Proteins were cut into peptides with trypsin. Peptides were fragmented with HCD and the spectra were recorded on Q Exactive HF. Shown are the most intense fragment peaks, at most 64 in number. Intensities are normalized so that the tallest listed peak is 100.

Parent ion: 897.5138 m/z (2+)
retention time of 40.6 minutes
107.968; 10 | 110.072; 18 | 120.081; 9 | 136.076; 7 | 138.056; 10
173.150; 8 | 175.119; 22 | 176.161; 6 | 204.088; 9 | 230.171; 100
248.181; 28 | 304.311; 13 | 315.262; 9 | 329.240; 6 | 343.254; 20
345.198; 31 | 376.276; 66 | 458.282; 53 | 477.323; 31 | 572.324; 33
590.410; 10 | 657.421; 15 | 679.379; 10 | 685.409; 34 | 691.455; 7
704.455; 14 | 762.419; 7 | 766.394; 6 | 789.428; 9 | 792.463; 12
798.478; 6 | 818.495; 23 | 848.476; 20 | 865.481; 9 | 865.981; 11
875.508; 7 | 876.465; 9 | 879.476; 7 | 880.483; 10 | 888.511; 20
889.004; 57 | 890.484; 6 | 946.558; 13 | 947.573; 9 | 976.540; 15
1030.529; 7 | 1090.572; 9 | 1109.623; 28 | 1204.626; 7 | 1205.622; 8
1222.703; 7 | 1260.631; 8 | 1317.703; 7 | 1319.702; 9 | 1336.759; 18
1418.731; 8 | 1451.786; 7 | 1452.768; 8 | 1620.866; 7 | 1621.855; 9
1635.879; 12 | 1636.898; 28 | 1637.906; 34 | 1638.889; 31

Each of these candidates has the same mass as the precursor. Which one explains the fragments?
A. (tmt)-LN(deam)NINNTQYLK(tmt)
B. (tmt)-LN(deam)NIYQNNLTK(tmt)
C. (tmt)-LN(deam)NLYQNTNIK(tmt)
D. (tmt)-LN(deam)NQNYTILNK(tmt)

Option B, (tmt)-LN(deam)NIYQNNLTK(tmt). Tally of matched b and y ions: 10 for A, 20 for B, 16 for C and 8 for D.

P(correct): 99%
Fragment ions: 136.076 Y immonium | 230.171 cleaved tag | 315.262 a(1) | 343.254 b(1) | 376.276 y(1) | 458.282 b(2) | 477.323 y(2) | 572.324 b(3) | 590.410 y(3) | 685.409 b(4) | 704.455 y(4) | 818.495 y(5) | 848.476 b(5) | 888.511 prec-H2O++ | 889.004 prec-NH3++ | 946.558 y(6) | 976.540 b(6) | 1090.572 b(7) | 1109.623 y(7) | 1204.626 b(8) | 1205.622 b(8) isotope | 1222.703 y(8) | 1317.703 b(9) | 1319.702 y(9)-NH3 | 1336.759 y(9) | 1418.731 b(10) | 1451.786 y(10)